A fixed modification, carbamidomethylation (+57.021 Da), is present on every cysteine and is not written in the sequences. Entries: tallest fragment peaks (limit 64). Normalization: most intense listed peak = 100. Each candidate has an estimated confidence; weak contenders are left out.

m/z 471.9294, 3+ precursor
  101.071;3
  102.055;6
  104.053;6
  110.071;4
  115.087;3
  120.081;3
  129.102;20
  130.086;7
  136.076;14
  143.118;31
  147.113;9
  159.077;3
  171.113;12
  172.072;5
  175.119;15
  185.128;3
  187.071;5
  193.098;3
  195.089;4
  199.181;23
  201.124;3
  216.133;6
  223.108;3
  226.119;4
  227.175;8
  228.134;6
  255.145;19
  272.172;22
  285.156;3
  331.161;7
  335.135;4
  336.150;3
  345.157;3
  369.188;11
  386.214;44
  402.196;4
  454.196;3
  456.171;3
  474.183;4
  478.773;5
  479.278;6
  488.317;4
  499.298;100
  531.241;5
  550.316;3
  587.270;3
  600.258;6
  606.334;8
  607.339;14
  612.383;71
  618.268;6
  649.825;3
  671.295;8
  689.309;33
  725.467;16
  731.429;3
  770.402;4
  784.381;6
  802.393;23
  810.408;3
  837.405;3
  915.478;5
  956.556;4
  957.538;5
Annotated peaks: 175.12 -> y1 | 272.17 -> y2 | 386.21 -> y3 | 499.30 -> y4 | 612.38 -> y5 | 725.47 -> y6 | 216.13 -> b2 | 331.16 -> b3 | 402.20 -> b4 | 531.24 -> b5 | 618.27 -> b6 | 689.31 -> b7 | 345.16 -> b7(2+) | 802.39 -> b8 | 915.48 -> b9 | 255.15 -> y2-17 | 369.19 -> y3-17 | 600.26 -> b6-18 | 671.30 -> b7-18 | 336.15 -> b7-18(2+) | 784.38 -> b8-18 | 159.08 -> internal SA | 185.13 -> internal AL | 187.07 -> internal DA | 199.18 -> internal LL-28 | 227.18 -> internal LL | 228.13 -> internal IN | 102.06 -> imm. E
Putative peptide: SKDAESALLINPR
Match confidence: 99%
Calculated monoisotopic mass: 1412.7623 Da
Intensity explained: 68%
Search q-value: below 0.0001
Protein match: C2 domain-containing protein (NEMVEDRAFT_v1g223574, A7T7Y4)
Protein's organism: Nematostella vectensis
Observed mass: 1412.766 Da
Residues whose order the peaks leave open: S1-K2

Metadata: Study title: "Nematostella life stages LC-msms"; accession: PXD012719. This sample is of Nematostella vectensis origin. Proteolysis was carried out with trypsin. The peptide ions were fragmented by HCD; the mass spectrometer was Q Exactive.